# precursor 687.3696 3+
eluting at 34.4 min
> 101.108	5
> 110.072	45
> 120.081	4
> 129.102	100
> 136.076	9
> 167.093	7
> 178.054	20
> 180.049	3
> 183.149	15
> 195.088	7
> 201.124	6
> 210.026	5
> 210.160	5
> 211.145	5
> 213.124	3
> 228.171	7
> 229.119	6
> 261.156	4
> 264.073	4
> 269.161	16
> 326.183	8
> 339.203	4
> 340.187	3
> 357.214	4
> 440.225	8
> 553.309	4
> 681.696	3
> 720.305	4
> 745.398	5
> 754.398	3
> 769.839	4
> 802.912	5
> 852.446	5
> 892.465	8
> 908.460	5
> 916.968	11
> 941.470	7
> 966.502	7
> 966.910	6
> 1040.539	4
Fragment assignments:
m/z 110.072: H immonium
m/z 269.161: y2
m/z 916.968: y16^2
m/z 326.183: y3
m/z 892.465: y8
m/z 440.225: y4
m/z 966.502: y17^2
m/z 228.171: b2
m/z 167.093: internal GH-CO
m/z 195.088: internal GH
m/z 201.124: internal VE-CO
m/z 229.119: internal VE
m/z 908.460: y16-NH3^2
m/z 745.398: y13^2
m/z 852.446: y15^2
m/z 101.108: a1
m/z 802.912: y14^2
m/z 211.145: b2-NH3
m/z 210.160: b2-H2O
m/z 357.214: b3
m/z 339.203: b3-H2O
m/z 553.309: y5
m/z 681.696: precursor-NH3^3
m/z 754.398: b13^2
m/z 340.187: b3-NH3
What it could be: {"KVEVDLVNRDPNQLNGHL": 0.99}
PTMs: none
Molecular formula: C88H146N28O29
Calculated mass: 2059.0811 Da
Observed mass: 2059.087 Da

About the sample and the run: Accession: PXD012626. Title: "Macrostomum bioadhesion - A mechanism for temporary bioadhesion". The sample originates from Macrostomum lignano. Recorded for this sample: strain: DV1; material: tail tissue; extract: deglycosylated. Cleavage enzyme: Lys-N. Setup: Q Exactive, HCD.